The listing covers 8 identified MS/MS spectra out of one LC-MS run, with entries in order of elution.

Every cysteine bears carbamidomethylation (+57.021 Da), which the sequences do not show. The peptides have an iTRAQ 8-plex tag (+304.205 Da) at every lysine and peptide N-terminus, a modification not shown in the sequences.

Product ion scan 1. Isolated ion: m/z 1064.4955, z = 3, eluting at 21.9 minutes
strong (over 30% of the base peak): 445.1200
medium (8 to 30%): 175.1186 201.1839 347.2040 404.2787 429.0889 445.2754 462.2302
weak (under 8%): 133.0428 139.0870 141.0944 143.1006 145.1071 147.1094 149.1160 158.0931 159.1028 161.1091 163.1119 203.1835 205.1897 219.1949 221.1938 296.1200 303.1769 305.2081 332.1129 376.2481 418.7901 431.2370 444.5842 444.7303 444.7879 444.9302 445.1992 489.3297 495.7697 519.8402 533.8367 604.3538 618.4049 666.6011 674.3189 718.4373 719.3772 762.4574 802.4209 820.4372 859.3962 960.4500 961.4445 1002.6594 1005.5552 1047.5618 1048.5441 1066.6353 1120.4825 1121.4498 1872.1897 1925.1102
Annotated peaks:
175.1186 → y_1 +R
303.1769 → y_2 +Q
431.2370 → y_3 +Q
674.3189 → y_5 +NE
859.3962 → y_7 +GQ
960.4500 → y_8 +T
1120.4825 → y_9 +C
404.2787 → b_1 +V
418.7901 → b_2++ +K
533.8367 → b_4++ +TE
158.0931 → y_1-NH3
133.0428 → imm C(cam)
305.2081 → intact tag
961.4445 → y_8 13C
Putative peptide: VKTEPM[Oxidation]DTDDNSNCTGQNEQQR (prob. 90%)
Cleavages seen: 10 of 21 | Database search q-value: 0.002 | Source protein: Mediator of RNA polymerase II transcription subunit 7 (Med7, A6HDR5)

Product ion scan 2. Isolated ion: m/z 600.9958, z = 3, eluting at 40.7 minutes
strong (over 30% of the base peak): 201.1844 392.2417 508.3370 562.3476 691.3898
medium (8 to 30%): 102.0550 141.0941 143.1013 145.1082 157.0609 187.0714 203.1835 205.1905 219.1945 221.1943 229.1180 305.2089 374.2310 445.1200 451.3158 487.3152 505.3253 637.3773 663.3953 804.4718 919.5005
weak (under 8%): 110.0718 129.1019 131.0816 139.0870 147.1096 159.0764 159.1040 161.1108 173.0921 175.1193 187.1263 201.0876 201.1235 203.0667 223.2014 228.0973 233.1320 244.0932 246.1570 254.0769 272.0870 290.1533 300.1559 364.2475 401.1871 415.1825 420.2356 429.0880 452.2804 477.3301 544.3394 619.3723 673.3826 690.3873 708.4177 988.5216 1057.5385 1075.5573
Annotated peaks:
451.3158 → y_1 +K
508.3370 → y_2 +G
637.3773 → y_3 +E
708.4177 → y_4 +A
392.2417 → b_1 +S
505.3253 → b_2 +L
562.3476 → b_3 +G
691.3898 → b_4 +E
804.4718 → b_5 +L
919.5005 → b_6 +D
246.1570 → y_2-NH3++
619.3723 → y_3-H2O
487.3152 → b_2-H2O
544.3394 → b_3-H2O
673.3826 → b_4-H2O
988.5216 → b_7-H2O
1075.5573 → b_8-H2O
364.2475 → a_1
477.3301 → a_2
663.3953 → a_4
131.0816 → SA-CO internal
159.0764 → SA internal
173.0921 → AE-CO internal
187.0714 → GE internal
201.0876 → AE internal
201.1235 → LD-CO internal
203.0667 → DS internal
229.1180 → LD internal
300.1559 → LGE internal
415.1825 → GELD internal
102.0550 → imm E
305.2089 → intact tag
Putative peptide: SLGELDSSAEGK (prob. 99%)
Cleavages seen: 10 of 11 | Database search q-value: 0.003

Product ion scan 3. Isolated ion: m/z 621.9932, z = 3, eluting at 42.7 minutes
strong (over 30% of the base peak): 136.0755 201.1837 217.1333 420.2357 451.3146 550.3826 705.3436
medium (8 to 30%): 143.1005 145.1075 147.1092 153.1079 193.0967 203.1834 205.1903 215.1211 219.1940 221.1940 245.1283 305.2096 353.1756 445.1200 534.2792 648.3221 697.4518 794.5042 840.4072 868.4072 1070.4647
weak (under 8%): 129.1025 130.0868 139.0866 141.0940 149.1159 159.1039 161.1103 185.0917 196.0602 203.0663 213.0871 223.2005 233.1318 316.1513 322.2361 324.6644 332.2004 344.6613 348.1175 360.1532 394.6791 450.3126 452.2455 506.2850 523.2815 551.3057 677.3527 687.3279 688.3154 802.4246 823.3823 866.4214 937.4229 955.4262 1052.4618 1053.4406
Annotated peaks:
451.3146 → y_1 +K
550.3826 → y_2 +V
697.4518 → y_3 +F
794.5042 → y_4 +P
420.2357 → b_1 +D
534.2792 → b_2 +N
648.3221 → b_3 +N
705.3436 → b_4 +G
868.4072 → b_5 +Y
1070.4647 → b_7 +SD
687.3279 → b_4-H2O
688.3154 → b_4-NH3
937.4229 → b_6-H2O
1052.4618 → b_7-H2O
1053.4406 → b_7-NH3
506.2850 → a_2
677.3527 → a_4
840.4072 → a_5
185.0917 → DP-CO internal
203.0663 → SD internal
213.0871 → DP internal
217.1333 → PF-CO internal
245.1283 → PF internal
360.1532 → DPF internal
136.0755 → imm Y
305.2096 → intact tag
Putative peptide: DNNGYSDPFVK (prob. 99%)
Cleavages seen: 9 of 10 | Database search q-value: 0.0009 | Source protein: Protein piccolo (Pclo, Q9JKS6)

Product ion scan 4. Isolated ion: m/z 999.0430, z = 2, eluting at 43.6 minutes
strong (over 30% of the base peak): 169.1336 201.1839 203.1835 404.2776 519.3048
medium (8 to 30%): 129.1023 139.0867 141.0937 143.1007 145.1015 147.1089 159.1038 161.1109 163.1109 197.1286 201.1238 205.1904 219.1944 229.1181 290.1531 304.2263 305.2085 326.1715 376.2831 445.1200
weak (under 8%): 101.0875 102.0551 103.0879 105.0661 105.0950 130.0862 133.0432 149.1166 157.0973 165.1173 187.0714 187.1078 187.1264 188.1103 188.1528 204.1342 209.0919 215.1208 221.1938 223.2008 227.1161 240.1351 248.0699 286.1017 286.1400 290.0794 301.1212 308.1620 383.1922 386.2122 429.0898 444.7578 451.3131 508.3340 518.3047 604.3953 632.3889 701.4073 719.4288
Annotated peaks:
451.3131 → y_1 +K
508.3340 → y_2 +G
404.2776 → b_1 +V
519.3048 → b_2 +D
632.3889 → b_3 +I
719.4288 → b_4 +S
701.4073 → b_4-H2O
376.2831 → a_1
604.3953 → a_3
286.1400 → VEG internal
308.1620 → EPV-H2O internal
326.1715 → EPV internal
383.1922 → PVEG internal
102.0551 → imm E
133.0432 → imm C(cam)
305.2085 → intact tag
Putative peptide: VDISCEPVEGVGK (prob. 99%)
Cleavages seen: 6 of 12 | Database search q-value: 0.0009 | Source protein: TP53-binding protein 1 (Tp53bp1, F1M842)

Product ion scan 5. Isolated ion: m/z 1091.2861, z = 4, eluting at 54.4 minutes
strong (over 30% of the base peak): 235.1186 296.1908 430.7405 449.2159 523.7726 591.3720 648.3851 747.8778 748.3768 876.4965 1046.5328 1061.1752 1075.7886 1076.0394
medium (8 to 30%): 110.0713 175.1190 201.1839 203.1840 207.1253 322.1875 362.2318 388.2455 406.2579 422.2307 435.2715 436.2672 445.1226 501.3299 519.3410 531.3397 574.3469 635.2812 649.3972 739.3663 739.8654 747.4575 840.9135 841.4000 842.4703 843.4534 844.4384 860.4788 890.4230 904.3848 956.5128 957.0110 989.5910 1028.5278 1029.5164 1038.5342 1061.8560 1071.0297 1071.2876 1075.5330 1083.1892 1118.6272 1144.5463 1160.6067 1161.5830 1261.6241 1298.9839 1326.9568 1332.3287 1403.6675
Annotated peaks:
175.1190 → y_1 +R
322.1875 → y_2 +F
591.3720 → y_4 +LR
296.1908 → y_4++
860.4788 → y_7 +PGD
430.7405 → y_7++
1046.5328 → y_9 +GE
523.7726 → y_9++
1161.5830 → y_10 +D
747.8778 → y_13++ +PHV
840.9135 → y_15++ +GE
406.2579 → b_1 +T
519.3410 → b_2 +L
648.3851 → b_3 +E
747.4575 → b_4 +V
876.4965 → b_5 +E
989.5910 → b_6 +I
1118.6272 → b_7 +E
574.3469 → y_4-NH3
842.4703 → y_7-H2O
843.4534 → y_7-NH3
422.2307 → y_7-NH3++
1028.5278 → y_9-H2O
1029.5164 → y_9-NH3
1144.5463 → y_10-NH3
739.3663 → y_13-NH3++
501.3299 → b_2-H2O
207.1253 → PH-CO internal
235.1186 → PH internal
449.2159 → PHVD internal
635.2812 → PHVDGE internal
110.0713 → imm H
649.3972 → b_3 13C
739.8654 → y_13-NH3++ 13C
748.3768 → y_13++ 13C
Putative peptide: TLEVEIEPGVRDGM[Oxidation]EYPFIGEGEPHVDGEPGDLRFR (prob. 90%)
Cleavages seen: 15 of 35 | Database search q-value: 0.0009 | Source protein: DnaJ homolog subfamily B member 11 (Dnajb11, Q6TUG0)

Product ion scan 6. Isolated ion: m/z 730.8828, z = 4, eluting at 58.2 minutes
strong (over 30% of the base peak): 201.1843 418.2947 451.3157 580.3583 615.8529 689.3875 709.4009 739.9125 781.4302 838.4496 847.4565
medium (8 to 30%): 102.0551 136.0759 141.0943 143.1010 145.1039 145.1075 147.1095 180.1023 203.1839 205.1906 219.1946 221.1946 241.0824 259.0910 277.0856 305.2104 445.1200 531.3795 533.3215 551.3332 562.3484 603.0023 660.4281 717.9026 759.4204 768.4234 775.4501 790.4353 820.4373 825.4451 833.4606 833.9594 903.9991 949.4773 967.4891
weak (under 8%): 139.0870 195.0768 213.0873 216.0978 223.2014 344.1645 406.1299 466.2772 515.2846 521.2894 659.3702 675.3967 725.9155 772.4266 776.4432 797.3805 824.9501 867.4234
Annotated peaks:
451.3157 → y_1 +K
580.3583 → y_2 +E
709.4009 → y_3 +E
838.4496 → y_4 +E
967.4891 → y_5 +E
797.3805 → y_17+++
418.2947 → b_1 +L
531.3795 → b_2 +L
660.4281 → b_3 +E
775.4501 → b_4 +D
466.2772 → b_5++ +R
551.3332 → b_7++ +VA
615.8529 → b_8++ +E
689.3875 → b_9++ +F
739.9125 → b_10++ +T
790.4353 → b_11++ +T
847.4565 → b_12++ +N
903.9991 → b_13++ +L
562.3484 → y_2-H2O
820.4373 → y_4-H2O
949.4773 → y_5-H2O
781.4302 → b_11-H2O++
216.0978 → TN internal
241.0824 → EE-H2O internal
259.0910 → EE internal
277.0856 → M[Oxidation]E internal
406.1299 → M[Oxidation]EE internal
102.0551 → imm E
305.2104 → intact tag
776.4432 → b_4 13C
Putative peptide: LLEDRVAEFTTNLM[Oxidation]EEEEK (prob. 99%)
Cleavages seen: 17 of 18 | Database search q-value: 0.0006 | Source protein: Myosin-9 (Myh9, A0A8J8XU90)

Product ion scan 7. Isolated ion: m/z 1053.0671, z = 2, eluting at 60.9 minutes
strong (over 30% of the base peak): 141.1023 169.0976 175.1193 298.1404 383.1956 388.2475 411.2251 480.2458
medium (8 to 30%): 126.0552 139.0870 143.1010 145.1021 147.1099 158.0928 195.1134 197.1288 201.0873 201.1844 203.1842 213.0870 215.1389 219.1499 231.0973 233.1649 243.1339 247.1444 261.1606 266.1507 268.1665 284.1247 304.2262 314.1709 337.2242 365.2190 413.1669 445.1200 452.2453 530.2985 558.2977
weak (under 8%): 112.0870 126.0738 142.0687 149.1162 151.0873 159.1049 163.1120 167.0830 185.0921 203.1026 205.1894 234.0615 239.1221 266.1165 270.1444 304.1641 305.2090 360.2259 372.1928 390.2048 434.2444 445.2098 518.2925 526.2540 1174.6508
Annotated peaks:
175.1193 → y_1 +R
304.1641 → y_2 +E
518.2925 → y_4 +LT
1174.6508 → y_10
452.2453 → b_1 +M[Oxidation]
158.0928 → y_1-NH3
530.2985 → y_9-H2O++
112.0870 → imm R-NH3
305.2090 → intact tag
Putative peptide: M[Oxidation]PPAVDPAELFVLTER (prob. 90%)
Cleavages seen: 5 of 15 | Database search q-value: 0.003

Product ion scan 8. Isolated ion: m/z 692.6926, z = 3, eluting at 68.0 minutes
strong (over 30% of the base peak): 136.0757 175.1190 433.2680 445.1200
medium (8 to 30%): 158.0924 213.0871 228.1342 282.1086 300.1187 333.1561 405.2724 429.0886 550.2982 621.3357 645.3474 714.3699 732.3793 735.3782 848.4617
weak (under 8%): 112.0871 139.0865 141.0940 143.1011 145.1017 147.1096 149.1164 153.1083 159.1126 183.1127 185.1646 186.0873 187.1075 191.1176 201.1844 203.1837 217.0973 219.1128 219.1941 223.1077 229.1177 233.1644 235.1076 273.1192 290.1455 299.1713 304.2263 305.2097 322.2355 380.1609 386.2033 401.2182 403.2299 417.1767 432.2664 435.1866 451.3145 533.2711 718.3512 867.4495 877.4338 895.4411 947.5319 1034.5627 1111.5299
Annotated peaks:
175.1190 → y_1 +R
290.1455 → y_2 +D
403.2299 → y_3 +L
550.2982 → y_4 +F
621.3357 → y_5 +A
735.3782 → y_6 +N
848.4617 → y_7 +L
947.5319 → y_8 +V
1034.5627 → y_9 +S
433.2680 → b_1 +Q
645.3474 → b_3 +PD
732.3793 → b_4 +S
895.4411 → b_5 +Y
158.0924 → y_1-NH3
273.1192 → y_2-NH3
386.2033 → y_3-NH3
533.2711 → y_4-NH3
718.3512 → y_6-NH3
714.3699 → b_4-H2O
877.4338 → b_5-H2O
1111.5299 → b_7-H2O
405.2724 → a_1
867.4495 → a_5
159.1126 → SV-CO internal
186.0873 → NA internal
187.1075 → SV internal
191.1176 → AF-CO internal
213.0871 → PD internal
217.0973 → FS-H2O internal
219.1128 → AF internal
228.1342 → LN internal
229.1177 → LD internal
235.1076 → FS internal
282.1086 → PDS-H2O internal
299.1713 → LNA internal
300.1187 → PDS internal
333.1561 → NAF internal
112.0871 → imm R-NH3
136.0757 → imm Y
305.2097 → intact tag
Putative peptide: QPDSYFSVLNAFLDR (prob. 99%)
Cleavages seen: 13 of 14 | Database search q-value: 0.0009 | Source protein: Cysteine protease ATG4B (Atg4b, A0A0G2QC33)

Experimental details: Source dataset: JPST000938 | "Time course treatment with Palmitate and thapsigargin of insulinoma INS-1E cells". The sample originates from Rattus rattus. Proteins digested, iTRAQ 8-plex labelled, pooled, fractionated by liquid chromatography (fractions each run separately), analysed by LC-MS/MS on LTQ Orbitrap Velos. Experimental condition: material: INS-1E insulinoma cells; strain: INS-1E. Protease for the digest: trypsin. Data were collected with HCD fragmentation on LTQ Orbitrap Velos.